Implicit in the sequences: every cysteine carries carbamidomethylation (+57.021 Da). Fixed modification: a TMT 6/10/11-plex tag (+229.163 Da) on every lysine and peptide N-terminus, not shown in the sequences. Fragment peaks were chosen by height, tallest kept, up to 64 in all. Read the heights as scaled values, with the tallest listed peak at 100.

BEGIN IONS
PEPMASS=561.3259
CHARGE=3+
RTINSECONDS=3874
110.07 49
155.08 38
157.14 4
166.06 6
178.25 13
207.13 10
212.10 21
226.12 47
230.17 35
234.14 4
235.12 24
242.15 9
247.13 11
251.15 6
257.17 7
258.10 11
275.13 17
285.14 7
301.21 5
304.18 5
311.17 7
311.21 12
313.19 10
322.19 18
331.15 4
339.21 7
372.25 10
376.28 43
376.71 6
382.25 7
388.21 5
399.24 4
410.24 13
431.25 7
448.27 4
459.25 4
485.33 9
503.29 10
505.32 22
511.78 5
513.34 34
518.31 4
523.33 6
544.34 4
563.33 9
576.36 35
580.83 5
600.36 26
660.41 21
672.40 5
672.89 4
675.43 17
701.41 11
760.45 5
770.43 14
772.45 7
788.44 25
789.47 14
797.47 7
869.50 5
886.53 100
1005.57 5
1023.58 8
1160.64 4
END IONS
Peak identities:
- 376.28: y1
- 513.34: y2
- 257.17: y2^2
- 660.41: y3
- 797.47: y4
- 399.24: y4^2
- 301.21: b1
- 372.25: b2
- 485.33: b3
- 600.36: b4
- 701.41: b5
- 788.44: b6
- 511.78: b8^2
- 770.43: b6-H2O
- 760.45: a6
- 110.07: imm(H)
- 230.17: cleaved tag
Leading candidate: AAIDTSPHFHK
Confidence in the match: very high, 99%
Could also be: none close
Modified residues: only the fixed ones
Calculated monoisotopic mass: 1680.9353 Da
Bonds covered: 10 of 10
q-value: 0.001
From protein: Superfamily I DNA/RNA helicase (Dhaf_0634, B8FV53)
Protein's organism: Desulfitobacterium hafniense

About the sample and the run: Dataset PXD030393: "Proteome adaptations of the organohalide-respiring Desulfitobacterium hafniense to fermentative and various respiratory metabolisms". Organism: Desulfitobacterium hafniense DCB-2. Experimental condition: strain: DCB-2; material: cells; extract: OFF-Gel peptide fraction; fraction: 10. Protease: trypsin. Data were collected with HCD fragmentation on Orbitrap Fusion Lumos.